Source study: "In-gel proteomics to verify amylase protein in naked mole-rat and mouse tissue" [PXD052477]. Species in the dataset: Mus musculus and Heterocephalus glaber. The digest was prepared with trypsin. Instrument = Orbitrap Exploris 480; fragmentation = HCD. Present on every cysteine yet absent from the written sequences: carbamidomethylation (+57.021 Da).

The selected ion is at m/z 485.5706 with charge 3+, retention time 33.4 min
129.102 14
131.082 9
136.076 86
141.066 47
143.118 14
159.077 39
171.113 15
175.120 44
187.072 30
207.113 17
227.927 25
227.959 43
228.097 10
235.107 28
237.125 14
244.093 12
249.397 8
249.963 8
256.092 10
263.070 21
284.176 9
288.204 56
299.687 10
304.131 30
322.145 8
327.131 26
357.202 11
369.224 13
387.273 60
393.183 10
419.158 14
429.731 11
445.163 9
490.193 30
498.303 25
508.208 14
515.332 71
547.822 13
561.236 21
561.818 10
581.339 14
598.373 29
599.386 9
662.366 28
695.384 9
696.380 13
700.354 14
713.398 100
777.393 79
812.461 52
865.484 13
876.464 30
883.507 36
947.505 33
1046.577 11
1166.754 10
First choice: ADGTYAVDM(ox)QVLR, 99%
Theoretical neutral mass: 1453.6871 Da
Explained intensity: 71%
Observed mass: 1453.690 Da
Order not shown by the fragments: A1-D2, T4-Y5
Peak identities:
129.102 14 n/a
131.082 9 n/a
136.076 86 imm(Y)
141.066 47 n/a
143.118 14 internal AV-CO
159.077 39 a2
171.113 15 internal AV
175.120 44 y1
187.072 30 b2
207.113 17 internal YA-CO
227.927 25 n/a
227.959 43 n/a
228.097 10 n/a
235.107 28 internal YA
237.125 14 n/a
244.093 12 b3
249.397 8 n/a
249.963 8 n/a
256.092 10 n/a
263.070 21 internal DM(ox)
284.176 9 n/a
288.204 56 y2
299.687 10 n/a
304.131 30 n/a
322.145 8 n/a
327.131 26 b4-H2O
357.202 11 n/a
369.224 13 n/a
387.273 60 y3
393.183 10 n/a
419.158 14 n/a
429.731 11 y7-H2O 2+
445.163 9 n/a
490.193 30 b5-H2O
498.303 25 y4-NH3
508.208 14 b5
515.332 71 y4
547.822 13 n/a
561.236 21 b6-H2O
561.818 10 n/a
581.339 14 n/a
598.373 29 y5-CH4SO
599.386 9 n/a
662.366 28 y5
695.384 9 n/a
696.380 13 n/a
700.354 14 n/a
713.398 100 y6-CH4SO
777.393 79 y6
812.461 52 y7-CH4SO
865.484 13 n/a
876.464 30 y7
883.507 36 y8-CH4SO
947.505 33 y8
1046.577 11 n/a
1166.754 10 n/a